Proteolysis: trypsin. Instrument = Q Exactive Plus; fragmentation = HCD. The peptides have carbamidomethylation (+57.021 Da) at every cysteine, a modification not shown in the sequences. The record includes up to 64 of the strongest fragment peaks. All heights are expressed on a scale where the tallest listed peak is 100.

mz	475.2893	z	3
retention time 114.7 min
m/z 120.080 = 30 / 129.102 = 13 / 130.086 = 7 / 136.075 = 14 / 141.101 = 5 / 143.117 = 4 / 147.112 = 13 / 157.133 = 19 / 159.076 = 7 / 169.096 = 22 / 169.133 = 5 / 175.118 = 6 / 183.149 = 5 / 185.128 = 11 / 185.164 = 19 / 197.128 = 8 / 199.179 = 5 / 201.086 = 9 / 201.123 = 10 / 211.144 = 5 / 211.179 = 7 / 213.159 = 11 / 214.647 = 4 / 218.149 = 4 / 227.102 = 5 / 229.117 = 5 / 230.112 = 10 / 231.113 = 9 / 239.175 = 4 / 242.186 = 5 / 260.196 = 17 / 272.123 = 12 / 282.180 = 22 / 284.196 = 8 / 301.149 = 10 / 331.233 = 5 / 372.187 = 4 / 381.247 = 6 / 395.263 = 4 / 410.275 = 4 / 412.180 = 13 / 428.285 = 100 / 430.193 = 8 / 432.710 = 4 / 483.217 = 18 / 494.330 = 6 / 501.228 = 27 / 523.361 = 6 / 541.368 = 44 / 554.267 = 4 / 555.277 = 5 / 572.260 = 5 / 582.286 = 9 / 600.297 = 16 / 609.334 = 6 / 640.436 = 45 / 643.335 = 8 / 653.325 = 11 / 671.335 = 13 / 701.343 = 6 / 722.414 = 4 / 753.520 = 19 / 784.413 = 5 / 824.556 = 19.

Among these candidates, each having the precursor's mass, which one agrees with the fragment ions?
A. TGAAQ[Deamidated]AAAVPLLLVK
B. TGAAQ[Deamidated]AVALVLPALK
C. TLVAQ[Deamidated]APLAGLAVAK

B; TGAAQ[Deamidated]AVALVLPALK.

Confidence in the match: firm
Peak annotations: {"y1": 147.112, "y2": 260.196, "y3": 331.233, "y4": 428.285, "y4 2+": 214.647, "y5": 541.368, "y6": 640.436, "y7": 753.520, "y8": 824.556, "b2": 159.076, "b3": 230.112, "b4": 301.149, "b5": 430.193, "b6": 501.228, "b7": 600.297, "b8": 671.335, "b9": 784.413, "y1-H2O": 129.102, "y1-NH3": 130.086, "y2-H2O": 242.186, "y4-H2O": 410.275, "b5-H2O": 412.180, "b6-H2O": 483.217, "b7-H2O": 582.286, "b8-H2O": 653.325, "a8": 643.335, "int. PA-CO": 141.101, "int. AL-CO": 157.133, "int. PA": 169.096, "int. LP-CO": 183.149, "int. AL": 185.128, "int. LV-CO": 185.164, "int. AQ[Deamidated]": 201.086, "int. LP": 211.144, "int. LV": 213.159, "int. AAQ[Deamidated]": 272.123, "int. LPA": 282.180, "int. VAL": 284.196, "int. VLPA": 381.247, "int. LPAL": 395.263}